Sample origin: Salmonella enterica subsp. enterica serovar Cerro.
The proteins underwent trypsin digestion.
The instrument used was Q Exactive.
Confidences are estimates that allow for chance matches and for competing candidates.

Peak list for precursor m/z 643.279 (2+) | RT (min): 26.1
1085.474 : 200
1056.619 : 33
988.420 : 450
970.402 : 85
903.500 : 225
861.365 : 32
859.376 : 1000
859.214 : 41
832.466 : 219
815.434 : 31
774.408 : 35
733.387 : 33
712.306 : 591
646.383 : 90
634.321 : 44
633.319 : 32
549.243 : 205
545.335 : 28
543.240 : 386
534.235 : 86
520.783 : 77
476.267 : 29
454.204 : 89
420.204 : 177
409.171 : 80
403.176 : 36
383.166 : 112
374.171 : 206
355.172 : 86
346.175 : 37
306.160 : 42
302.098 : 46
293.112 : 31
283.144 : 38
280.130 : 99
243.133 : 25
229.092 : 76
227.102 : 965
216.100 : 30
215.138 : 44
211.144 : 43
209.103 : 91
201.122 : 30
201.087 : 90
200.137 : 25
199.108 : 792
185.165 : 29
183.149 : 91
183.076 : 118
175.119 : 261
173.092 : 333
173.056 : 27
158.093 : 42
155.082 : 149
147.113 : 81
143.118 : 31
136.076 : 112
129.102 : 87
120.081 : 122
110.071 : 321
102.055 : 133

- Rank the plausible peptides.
  EAPEFYENMR, confident

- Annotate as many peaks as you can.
  859.376,y6
227.102,int(PE)
199.108,int(PE-CO)
712.306,y5
988.420,y7
543.240,y8++
173.092,a2
175.119,y1
374.171,int(PEF)
549.243,y4
1085.474,y8
420.204,y3
102.055,a1
120.081,Imm-F
183.076,b2-H2O
136.076,Imm-Y
280.130,b3-H2O
201.087,b2
534.235,y8-H2O++
970.402,y7-H2O
409.171,b4-H2O
306.160,y2
158.093,y1-NH3
403.176,y3-NH3
293.112,int(YE)

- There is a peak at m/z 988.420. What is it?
  m/z 988.420 is y7: the last 7 residues (EFYENMR), charge 1+.